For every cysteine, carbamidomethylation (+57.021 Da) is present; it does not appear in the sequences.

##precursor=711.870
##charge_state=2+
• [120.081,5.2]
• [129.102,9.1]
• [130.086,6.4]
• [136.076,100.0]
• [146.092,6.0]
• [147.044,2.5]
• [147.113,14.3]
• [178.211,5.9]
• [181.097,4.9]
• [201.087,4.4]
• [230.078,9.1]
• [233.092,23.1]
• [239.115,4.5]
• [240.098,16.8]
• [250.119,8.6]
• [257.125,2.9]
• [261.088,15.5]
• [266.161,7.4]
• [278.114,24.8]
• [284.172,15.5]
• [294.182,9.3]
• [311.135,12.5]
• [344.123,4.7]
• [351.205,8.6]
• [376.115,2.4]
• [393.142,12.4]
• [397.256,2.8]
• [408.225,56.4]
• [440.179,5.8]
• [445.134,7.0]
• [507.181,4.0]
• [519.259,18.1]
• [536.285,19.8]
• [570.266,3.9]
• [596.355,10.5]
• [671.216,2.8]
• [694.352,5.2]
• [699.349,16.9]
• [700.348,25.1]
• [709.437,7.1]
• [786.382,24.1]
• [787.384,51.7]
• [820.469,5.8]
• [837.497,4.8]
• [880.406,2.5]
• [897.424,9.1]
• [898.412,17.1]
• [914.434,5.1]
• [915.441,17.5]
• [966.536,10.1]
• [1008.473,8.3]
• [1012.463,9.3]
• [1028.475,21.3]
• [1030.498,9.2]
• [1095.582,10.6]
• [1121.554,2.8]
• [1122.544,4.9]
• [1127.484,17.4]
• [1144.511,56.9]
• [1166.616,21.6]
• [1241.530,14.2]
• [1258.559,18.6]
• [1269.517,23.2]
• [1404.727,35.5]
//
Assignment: QQAEEQLAQIHK
Match probability: 0.99
Modifications: none
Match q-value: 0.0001
Order not shown by the fragments: A8-Q9
Explained peaks:
- 1166.616: y10
- 240.098: b2-17
- 284.172: y2
- 147.113: y1
- 311.135: b3-17
- 1095.582: y9
- 596.355: y5
- 966.536: y8
- 129.102: y1-18
- 1008.473: b9-18
- 266.161: y2-18
- 709.437: y6
- 130.086: y1-17
- 820.469: y7-17
- 440.179: b4-17
- 1122.544: b10-17
- 837.497: y7
- 239.115: b2-18
- 257.125: b2
- 1121.554: b10-18
- 397.256: y3

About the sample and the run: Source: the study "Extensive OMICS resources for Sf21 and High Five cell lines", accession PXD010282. Organisms in this study: Spodoptera frugiperda and Trichoplusia ni. Sample conditions: strain: High Five; material: cells; extract: tryptic peptides, high pH reversed-phase prefractionated; method: MaxQuant Andromeda peak list, HCD FTMS. Protein digestion was performed with trypsin. Peaks come from MaxQuant's processed lists, in which most multiply charged fragments are given as 1+.